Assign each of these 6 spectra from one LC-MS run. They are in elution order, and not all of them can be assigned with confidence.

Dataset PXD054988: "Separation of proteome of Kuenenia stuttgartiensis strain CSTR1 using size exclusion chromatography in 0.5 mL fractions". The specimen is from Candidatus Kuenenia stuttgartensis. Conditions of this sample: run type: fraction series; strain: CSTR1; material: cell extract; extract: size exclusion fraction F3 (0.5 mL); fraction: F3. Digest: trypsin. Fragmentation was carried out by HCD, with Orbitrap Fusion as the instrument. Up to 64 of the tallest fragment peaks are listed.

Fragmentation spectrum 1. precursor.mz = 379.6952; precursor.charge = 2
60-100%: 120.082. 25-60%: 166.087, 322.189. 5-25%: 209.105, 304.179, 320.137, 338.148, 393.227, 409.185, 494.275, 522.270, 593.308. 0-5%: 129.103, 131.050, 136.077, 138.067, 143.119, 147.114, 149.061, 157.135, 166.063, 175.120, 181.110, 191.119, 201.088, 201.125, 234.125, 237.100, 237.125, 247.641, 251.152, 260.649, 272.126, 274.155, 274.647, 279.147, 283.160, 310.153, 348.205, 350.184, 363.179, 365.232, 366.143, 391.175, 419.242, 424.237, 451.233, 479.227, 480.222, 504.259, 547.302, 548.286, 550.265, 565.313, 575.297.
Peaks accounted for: none
Top candidate: none found
Measured neutral mass: 757.376 Da

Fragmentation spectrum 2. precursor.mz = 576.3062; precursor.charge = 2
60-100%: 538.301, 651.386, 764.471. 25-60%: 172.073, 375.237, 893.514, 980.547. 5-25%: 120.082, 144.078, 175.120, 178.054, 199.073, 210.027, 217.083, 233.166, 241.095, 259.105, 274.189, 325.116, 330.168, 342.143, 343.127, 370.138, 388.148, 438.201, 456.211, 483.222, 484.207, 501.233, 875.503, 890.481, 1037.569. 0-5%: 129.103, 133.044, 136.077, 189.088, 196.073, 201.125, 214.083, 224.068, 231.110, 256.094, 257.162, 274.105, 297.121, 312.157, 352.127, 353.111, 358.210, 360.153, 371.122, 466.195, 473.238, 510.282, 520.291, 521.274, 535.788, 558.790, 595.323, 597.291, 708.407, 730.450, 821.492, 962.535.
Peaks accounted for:
y1 175.12
y2 274.19
y3 375.24
y4 538.30
y5 651.39
y6 764.47
y7 893.51
y8 980.55
y9 1037.57
b2 172.07
b3 259.11
b4 388.15
b5 501.23
y2-NH3 257.16
y3-NH3 358.21
y4-H2O 520.29
y4-NH3 521.27
y7-H2O 875.50
y8-H2O 962.54
y9-H2O^2 510.28
b3-H2O 241.10
b4-H2O 370.14
b5-H2O 483.22
a2 144.08
a3 231.11
a4 360.15
a5 473.24
internal-SE-CO 189.09
internal-SE-H2O 199.07
internal-TV 201.13
internal-SE 217.08
internal-GSE-H2O 256.09
internal-GSE 274.11
internal-SEL-H2O 312.16
internal-SEL 330.17
Y immonium 136.08
Top candidate: [+57.0215]-GGSELLYTVR (likely)
Measured neutral mass: 1150.598 Da

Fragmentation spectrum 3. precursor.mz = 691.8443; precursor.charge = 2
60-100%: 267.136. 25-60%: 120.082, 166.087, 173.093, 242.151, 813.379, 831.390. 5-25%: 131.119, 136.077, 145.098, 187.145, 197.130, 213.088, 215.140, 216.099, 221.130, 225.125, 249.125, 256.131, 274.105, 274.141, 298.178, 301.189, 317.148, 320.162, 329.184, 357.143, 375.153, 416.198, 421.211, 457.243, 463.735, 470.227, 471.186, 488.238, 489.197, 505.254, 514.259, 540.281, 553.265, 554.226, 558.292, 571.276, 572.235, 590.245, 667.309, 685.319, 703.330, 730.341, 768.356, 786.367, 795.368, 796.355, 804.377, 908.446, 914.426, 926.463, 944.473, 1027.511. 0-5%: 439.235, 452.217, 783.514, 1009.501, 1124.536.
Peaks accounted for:
y1 166.09
y2 267.14
b2 242.15
b3 329.18
b4 457.24
b5 558.29
b7 730.34
b8 831.39
b9 944.47
y2-H2O 249.13
y3-H2O 320.16
y4-H2O 421.21
y9-H2O 908.45
b2-NH3 225.13
b4-H2O 439.24
b5-H2O 540.28
b8-H2O 813.38
b10-H2O 1027.51
a3 301.19
internal-TA-CO 145.10
internal-TA 173.09
internal-TI-CO 187.15
internal-TI-H2O 197.13
internal-TI 215.14
internal-QS 216.10
internal-TAT-H2O 256.13
internal-TGD 274.11
internal-TAT 274.14
internal-SQT 317.15
internal-TGDT 375.15
F immonium 120.08
Top candidate: IQSQTGDTITATF (near certain)
Mods: none
Calculated monoisotopic mass: 1381.6725 Da
Measured neutral mass: 1381.674 Da

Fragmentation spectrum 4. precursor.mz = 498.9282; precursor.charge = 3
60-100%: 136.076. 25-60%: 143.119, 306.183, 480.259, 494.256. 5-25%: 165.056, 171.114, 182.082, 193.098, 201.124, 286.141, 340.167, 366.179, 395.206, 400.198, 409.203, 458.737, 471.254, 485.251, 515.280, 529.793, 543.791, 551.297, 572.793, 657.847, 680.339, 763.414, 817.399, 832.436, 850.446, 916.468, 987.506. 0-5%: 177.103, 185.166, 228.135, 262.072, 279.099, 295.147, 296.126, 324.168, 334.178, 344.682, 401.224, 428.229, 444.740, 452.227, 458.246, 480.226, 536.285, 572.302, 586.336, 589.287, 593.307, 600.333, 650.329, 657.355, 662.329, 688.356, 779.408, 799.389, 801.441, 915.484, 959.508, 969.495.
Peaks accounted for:
y1 182.08
y2 296.13
y8 959.51
b2 171.11
b3 286.14
b5 536.29
b6 650.33
b7 763.41
b8 850.45
b9 987.51
b9^2 494.26
b10^2 543.79
b11^2 600.33
b12^2 657.36
y2-NH3 279.10
b8-H2O 832.44
b9-H2O 969.50
b9-H2O^2 485.25
a2 143.12
internal-LS 201.12
internal-NL 228.14
internal-SHV 324.17
internal-DIH 366.18
internal-HNLS 452.23
internal-DIHN 480.23
Y immonium 136.08
Top candidate: GLDIHNLSHVINY (near certain)
Mods: none
Calculated monoisotopic mass: 1493.7627 Da
Measured neutral mass: 1493.763 Da

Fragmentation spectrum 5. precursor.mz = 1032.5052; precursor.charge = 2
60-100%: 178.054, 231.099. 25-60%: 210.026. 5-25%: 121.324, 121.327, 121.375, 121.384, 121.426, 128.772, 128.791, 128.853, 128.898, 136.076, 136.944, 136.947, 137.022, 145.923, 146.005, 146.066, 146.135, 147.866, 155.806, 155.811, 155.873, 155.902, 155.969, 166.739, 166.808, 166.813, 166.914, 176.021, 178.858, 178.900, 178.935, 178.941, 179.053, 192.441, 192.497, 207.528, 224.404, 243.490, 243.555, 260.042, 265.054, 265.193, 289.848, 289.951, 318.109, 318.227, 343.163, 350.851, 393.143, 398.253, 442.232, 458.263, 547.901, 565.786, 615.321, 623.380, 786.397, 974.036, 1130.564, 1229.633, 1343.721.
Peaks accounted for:
y2 231.10
b3 398.25
b10 1130.56
b10^2 565.79
b11 1229.63
b11^2 615.32
b14^2 786.40
internal-IND 343.16
internal-DYN 393.14
internal-VIND 442.23
Y immonium 136.08
Top candidate: QRIPGSDYNVVINDYVPD (toss-up)
Measured neutral mass: 2062.996 Da

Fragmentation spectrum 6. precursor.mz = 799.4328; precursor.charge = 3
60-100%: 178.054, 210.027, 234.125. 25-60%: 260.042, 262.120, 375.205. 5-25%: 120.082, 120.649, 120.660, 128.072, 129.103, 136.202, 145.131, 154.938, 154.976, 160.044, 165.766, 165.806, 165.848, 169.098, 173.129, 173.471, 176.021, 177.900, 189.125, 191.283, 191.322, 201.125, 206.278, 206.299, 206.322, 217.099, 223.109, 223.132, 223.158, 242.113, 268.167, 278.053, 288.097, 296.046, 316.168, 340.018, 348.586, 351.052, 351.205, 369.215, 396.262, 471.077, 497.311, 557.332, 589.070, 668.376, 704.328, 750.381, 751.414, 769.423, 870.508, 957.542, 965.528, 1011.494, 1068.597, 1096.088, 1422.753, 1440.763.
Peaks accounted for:
y2 189.13
y6 557.33
y9 870.51
y10 957.54
b2 262.12
b3 375.21
b6 704.33
b9 1011.49
b21-NH3^2 1096.09
a2 234.13
internal-PAV 268.17
internal-PAVT 369.22
internal-KPAV 396.26
F immonium 120.08
Top candidate: NFLEEAIGHLTTISGQKPAVTVA (very likely)
Mods: none
Calculated monoisotopic mass: 2395.2747 Da
Measured neutral mass: 2395.277 Da